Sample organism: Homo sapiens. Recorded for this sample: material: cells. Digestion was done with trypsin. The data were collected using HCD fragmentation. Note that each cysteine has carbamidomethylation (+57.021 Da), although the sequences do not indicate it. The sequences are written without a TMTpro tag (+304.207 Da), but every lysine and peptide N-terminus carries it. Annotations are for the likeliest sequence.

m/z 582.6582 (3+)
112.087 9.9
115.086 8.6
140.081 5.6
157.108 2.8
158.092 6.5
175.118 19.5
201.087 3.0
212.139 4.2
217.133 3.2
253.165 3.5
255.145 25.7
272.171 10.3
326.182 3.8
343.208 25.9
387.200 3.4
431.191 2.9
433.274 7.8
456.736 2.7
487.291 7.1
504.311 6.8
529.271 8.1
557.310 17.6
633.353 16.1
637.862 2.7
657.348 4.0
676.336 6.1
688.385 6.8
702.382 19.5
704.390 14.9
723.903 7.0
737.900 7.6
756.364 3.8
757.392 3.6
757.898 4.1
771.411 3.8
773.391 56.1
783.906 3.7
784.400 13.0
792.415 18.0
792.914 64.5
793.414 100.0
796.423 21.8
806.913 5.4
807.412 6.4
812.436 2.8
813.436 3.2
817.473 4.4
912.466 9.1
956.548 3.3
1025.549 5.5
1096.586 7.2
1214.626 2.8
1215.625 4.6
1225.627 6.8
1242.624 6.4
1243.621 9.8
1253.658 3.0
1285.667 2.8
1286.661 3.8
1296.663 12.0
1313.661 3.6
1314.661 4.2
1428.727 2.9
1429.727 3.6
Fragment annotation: 112.087 = imm. R-NH3, 157.108 = y1-H2O, 158.092 = y1-NH3, 175.118 = y1, 201.087 = internal AE, 255.145 = y2-NH3, 272.171 = y2, 326.182 = y3-NH3, 343.208 = y3, 387.200 = y7(2+), 431.191 = internal PFGE, 433.274 = b1, 456.736 = y8-NH3(2+), 487.291 = b6(2+), 504.311 = b2, 529.271 = y5, 557.310 = y10(2+), 633.353 = b3, 637.862 = b9(2+), 657.348 = y12(2+), 676.336 = y6, 702.382 = b10(2+), 704.390 = b4, 737.900 = b11(2+), 756.364 = y7-NH3, 773.391 = y7, 817.473 = b5, 912.466 = y8-NH3, 956.548 = b6-NH3, 1025.549 = y9-NH3, 1096.586 = y10-NH3, 1225.627 = y11-NH3, 1296.663 = y12-NH3
Shortlist:
* QAEALRPFGEAPR (confident, 99%)
Formula: C71[13C]7H125N21[15N]2O22
Calculated monoisotopic mass: 1744.9545 Da
Precursor error: -1.0 ppm
Explained intensity: 50%
Cleavages seen: 12 of 12
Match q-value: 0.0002
Protein match: Glypican-1 (GPC1, P35052)
Residues: 195-207
Taxon: Homo sapiens
Neutral mass: 1744.953 Da